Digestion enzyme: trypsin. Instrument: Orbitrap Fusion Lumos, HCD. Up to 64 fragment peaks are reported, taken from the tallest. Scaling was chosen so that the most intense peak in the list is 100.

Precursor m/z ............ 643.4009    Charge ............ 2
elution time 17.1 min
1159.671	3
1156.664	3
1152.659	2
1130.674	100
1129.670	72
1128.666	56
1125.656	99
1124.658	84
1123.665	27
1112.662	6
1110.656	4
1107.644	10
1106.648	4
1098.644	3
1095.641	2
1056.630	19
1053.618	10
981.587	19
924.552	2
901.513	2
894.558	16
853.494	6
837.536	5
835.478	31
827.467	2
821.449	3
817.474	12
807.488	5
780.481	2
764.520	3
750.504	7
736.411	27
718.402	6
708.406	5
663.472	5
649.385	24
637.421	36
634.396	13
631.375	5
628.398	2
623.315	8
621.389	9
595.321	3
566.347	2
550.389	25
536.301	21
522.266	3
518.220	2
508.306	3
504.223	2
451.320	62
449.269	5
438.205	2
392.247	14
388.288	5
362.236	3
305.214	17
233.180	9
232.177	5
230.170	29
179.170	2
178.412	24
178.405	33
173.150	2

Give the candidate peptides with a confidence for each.
[+304.2071]-SGSISVK[+304.2071]
Probability correct: 99%

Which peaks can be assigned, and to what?
| m/z | ion |
|---|---|
| 305.21 | tag ion |
| 392.25 | b1 |
| 449.27 | b2 |
| 451.32 | y1 |
| 508.31 | a3 |
| 536.30 | b3 |
| 550.39 | y2 |
| 621.39 | a4 |
| 631.38 | b4-H2O |
| 634.40 | p-H2O++ |
| 637.42 | y3 |
| 649.39 | b4 |
| 718.40 | b5-H2O |
| 736.41 | b5 |
| 750.50 | y4 |
| 807.49 | a6 |
| 817.47 | b6-H2O |
| 835.48 | b6 |
| 837.54 | y5 |
| 894.56 | y6 |

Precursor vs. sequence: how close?
Referenced to the computed m/z of 643.4022, the error is -2.0 ppm.